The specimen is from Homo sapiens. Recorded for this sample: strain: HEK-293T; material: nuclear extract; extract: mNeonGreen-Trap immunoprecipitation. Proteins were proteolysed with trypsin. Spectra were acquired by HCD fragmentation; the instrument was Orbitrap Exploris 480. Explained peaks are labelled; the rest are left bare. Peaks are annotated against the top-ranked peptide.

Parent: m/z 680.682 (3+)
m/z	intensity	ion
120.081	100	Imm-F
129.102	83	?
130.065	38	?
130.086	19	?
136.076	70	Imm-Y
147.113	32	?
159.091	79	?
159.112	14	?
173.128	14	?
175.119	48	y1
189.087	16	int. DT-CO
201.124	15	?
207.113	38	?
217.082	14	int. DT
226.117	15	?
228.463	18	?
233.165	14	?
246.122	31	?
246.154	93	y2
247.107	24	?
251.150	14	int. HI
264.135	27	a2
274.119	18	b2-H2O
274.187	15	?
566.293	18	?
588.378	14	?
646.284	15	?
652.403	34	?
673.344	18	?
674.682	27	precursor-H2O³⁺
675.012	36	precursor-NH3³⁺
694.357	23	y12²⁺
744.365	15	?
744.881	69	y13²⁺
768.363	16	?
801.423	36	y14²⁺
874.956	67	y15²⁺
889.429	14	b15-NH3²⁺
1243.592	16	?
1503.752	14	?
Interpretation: QYFITAGLRDTHIYDAR (good, 90%)
Modifications: none
Elemental formula: C92H138N26O27
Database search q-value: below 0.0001
Taxon: Homo sapiens